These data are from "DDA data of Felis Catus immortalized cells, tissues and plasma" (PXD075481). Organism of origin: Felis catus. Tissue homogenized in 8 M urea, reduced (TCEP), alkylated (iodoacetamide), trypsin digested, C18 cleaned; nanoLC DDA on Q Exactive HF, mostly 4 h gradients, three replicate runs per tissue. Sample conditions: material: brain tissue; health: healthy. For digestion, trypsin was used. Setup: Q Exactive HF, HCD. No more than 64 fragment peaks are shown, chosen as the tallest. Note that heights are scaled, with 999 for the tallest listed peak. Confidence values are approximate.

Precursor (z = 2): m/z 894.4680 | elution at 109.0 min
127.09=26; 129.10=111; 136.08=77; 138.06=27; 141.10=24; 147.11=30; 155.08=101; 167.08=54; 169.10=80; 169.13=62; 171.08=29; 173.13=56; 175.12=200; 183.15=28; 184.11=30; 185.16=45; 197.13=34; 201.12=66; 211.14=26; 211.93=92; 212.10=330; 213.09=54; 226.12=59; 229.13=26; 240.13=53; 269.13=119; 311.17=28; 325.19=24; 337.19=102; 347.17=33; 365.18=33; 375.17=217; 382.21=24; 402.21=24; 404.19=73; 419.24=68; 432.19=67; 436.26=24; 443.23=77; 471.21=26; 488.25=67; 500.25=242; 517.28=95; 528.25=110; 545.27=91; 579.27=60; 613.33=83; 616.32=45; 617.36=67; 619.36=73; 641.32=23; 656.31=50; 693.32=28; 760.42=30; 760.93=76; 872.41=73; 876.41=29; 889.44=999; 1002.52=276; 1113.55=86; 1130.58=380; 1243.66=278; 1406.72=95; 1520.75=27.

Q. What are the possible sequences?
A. LGPNYLQIPVNC[Carbamidomethyl]PFR
Match confidence: almost certain, 99%
Competing matches: none close

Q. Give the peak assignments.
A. 127.09 internal-GP-CO, 136.08 Y immonium, 155.08 internal-GP, 169.13 internal-PV-CO, 175.12 y1, 183.15 internal-IP-CO, 184.11 internal-PN-CO, 197.13 internal-PV, 211.14 internal-IP, 212.10 internal-PN, 269.13 internal-GPN, 311.17 internal-PVN, 365.18 b4-NH3, 375.17 internal-PNY, 382.21 b4, 402.21 y3-NH3, 419.24 y3, 432.19 internal-GPNY, 488.25 internal-PNYL, 517.28 a5, 528.25 b5-NH3, 545.27 b5, 579.27 y4, 641.32 b6-NH3, 693.32 y5, 872.41 y7-NH3, 889.44 y7, 1002.52 y8, 1113.55 y9-NH3, 1130.58 y9, 1243.66 y10, 1406.72 y11, 1520.75 y12

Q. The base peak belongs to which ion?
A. m/z: 889.44 | Ion: y7 | Description: the last 7 residues (PVNCPFR), charge 1+

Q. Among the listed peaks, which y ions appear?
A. y1, y3, y4, y5, y7, y8, y9, y10, y11 and y12.

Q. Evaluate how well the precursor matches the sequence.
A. Error in ppm: +1.4 (calculated m/z 894.4667).

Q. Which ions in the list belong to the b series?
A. b4 and b5.